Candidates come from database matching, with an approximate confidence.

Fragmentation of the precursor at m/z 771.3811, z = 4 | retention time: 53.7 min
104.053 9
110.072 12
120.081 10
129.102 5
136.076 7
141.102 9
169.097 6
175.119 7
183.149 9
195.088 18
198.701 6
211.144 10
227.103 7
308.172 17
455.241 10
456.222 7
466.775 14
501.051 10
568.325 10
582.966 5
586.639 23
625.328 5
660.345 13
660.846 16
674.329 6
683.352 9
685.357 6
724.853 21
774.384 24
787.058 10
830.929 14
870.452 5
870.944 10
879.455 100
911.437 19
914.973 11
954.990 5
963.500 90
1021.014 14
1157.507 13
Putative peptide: GHIFLDGNGMDPAPLVTTHTWHPC[Carbamidomethyl]RPR
Posterior probability: 99%
Not ruled out: none found
Chemical formula: C136H204N42O37S2
Calculated monoisotopic mass: 3081.4814 Da
Share of listed intensity explained: 84%
Bond coverage: 16 of 26
Protein match: Integrator complex assembly factor WDR73 (WDR73, Q6P4I2)
Organism: Homo sapiens
What each peak is:
  104.053 M immonium
  110.072 H immonium
  120.081 F immonium
  141.102 internal-PA-CO
  169.097 internal-PA
  175.119 y1
  183.149 internal-PL-CO
  195.088 b2
  211.144 internal-PL
  308.172 b3
  455.241 b4
  456.222 b9++
  568.325 b5
  586.639 y14+++
  674.329 y10++
  683.352 b6
  685.357 y5
  724.853 y11++
  774.384 y12++
  830.929 y13++
  870.452 y14-H2O++
  870.944 y14-NH3++
  879.455 y14++
  911.437 b9
  914.973 y15++
  954.990 y16-NH3++
  963.500 y16++
  1021.014 y17++
  1157.507 b11

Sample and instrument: The sample was prepared from Homo sapiens. Experimental condition: strain: HEK293; material: cells; fraction: 03. Proteins were digested with trypsin. Peptide fragmentation: HCD.